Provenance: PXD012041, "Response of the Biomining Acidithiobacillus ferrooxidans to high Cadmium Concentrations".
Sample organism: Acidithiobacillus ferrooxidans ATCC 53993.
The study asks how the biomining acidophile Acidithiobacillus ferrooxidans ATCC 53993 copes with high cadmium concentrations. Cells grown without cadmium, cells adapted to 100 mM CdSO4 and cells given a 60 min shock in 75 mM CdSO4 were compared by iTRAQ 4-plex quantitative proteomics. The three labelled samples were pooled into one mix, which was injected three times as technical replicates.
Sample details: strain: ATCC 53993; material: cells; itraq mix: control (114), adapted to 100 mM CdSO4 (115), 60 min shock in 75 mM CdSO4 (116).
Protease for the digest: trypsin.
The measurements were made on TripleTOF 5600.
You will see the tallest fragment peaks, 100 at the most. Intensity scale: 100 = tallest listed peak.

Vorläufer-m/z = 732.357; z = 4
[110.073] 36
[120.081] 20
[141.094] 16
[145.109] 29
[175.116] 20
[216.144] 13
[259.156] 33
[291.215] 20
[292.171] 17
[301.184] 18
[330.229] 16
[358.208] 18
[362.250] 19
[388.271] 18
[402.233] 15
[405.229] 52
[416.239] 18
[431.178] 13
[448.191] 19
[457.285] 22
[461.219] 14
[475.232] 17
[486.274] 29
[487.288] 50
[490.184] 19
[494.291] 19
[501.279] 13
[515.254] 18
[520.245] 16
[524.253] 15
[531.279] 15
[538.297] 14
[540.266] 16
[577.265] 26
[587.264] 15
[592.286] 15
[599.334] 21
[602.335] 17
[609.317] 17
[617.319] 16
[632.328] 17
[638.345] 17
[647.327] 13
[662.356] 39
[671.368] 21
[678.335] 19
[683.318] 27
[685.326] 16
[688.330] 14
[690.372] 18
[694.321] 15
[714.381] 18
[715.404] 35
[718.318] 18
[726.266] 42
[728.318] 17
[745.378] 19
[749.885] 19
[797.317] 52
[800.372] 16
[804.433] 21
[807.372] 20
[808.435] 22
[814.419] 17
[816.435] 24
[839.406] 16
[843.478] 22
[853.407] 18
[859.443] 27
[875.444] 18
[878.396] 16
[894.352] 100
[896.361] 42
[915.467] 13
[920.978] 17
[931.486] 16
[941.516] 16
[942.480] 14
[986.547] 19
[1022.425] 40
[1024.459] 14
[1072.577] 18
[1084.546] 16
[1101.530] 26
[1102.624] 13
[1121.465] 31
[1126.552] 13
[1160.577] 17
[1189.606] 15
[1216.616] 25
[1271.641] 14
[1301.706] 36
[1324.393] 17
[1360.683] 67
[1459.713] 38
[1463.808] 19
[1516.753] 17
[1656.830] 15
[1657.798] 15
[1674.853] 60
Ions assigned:
  175.12 y1+
  405.23 y3+
  520.25 y4+
  577.27 y5+
  726.27 y6+
  797.32 y7+
  894.35 y8+
  1022.43 y10+
  1121.47 y11+
  259.16 b1+
  486.27 b4+
  714.38 b6+
  1216.62 b9+
  1360.68 b11+
  1516.75 b13+
  1674.85 b15+
  749.89 b13-H2O++
  1656.83 b15-H2O+
  1657.80 b15-NH3+
  330.23 a2+
  145.11 cleaved tag
Candidates, best first:
1) [iTRAQ4plex]-NVGALDK[iTRAQ4plex]DDSGVGTGMVGAPAC[Methylthio]GDVMR - fairly confident
Chemical formula: C113[13C]6H200N34[15N]2O41S4
Monoisotopic mass: 2925.3697 Da
Explained intensity: 32%
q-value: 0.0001
Source protein: Iron-sulfur cluster assembly scaffold protein IscU (DN052_04290, A0A2W1KK90)
Species: Acidithiobacillus ferrooxidans